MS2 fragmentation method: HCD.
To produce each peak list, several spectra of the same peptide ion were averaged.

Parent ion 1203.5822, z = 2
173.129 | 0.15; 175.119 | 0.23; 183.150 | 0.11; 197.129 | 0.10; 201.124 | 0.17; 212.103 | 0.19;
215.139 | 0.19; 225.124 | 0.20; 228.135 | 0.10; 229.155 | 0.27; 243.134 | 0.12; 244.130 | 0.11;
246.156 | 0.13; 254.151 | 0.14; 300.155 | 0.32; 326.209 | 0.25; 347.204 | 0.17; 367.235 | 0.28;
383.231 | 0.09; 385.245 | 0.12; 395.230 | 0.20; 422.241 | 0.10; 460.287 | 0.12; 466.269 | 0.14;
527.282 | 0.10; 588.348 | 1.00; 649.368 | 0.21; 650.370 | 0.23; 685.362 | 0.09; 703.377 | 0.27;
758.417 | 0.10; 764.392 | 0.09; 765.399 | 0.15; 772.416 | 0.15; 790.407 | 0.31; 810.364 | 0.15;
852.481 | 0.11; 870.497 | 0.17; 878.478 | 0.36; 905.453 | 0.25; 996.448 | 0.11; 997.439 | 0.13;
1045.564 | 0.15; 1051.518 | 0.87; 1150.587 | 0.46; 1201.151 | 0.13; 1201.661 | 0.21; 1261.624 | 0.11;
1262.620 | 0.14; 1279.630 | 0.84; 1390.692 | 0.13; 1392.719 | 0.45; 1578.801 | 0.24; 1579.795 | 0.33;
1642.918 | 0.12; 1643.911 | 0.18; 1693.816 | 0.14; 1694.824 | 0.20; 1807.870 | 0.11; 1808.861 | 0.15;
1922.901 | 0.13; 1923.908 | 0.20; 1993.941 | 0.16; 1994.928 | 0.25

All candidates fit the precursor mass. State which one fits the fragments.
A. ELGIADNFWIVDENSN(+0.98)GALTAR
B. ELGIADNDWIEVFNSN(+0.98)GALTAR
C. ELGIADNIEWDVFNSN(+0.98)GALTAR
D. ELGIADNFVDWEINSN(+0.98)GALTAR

Select B (ELGIADNDWIEVFNSN(+0.98)GALTAR). Totals of matched b and y ions: 14 for A, 18 for B, 16 for C and 14 for D.

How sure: high
Labelled peaks: 175.119 = y1 | 215.139 = a2 | 225.124 = b2-18 | 243.134 = b2 | 246.156 = y2 | 300.155 = b3 | 347.204 = y3 | 395.230 = b4-18 | 460.287 = y4 | 466.269 = b5-18 | 588.348 = y6 | 685.362 = y7-18 | 703.377 = y7 | 790.407 = y8 | 810.364 = b8-18 | 996.448 = b9-18 | 997.439 = b9-18 13C | 1051.518 = y10 | 1150.587 = y11 | 1261.624 = y12-18 | 1262.620 = y12-18 13C | 1279.630 = y12 | 1392.719 = y13 | 1578.801 = y14 | 1579.795 = y14 13C | 1693.816 = y15 | 1694.824 = y15 13C | 1807.870 = y16 | 1808.861 = y16 13C | 1922.901 = y17 | 1923.908 = y17 13C | 1993.941 = y18 | 1994.928 = y18 13C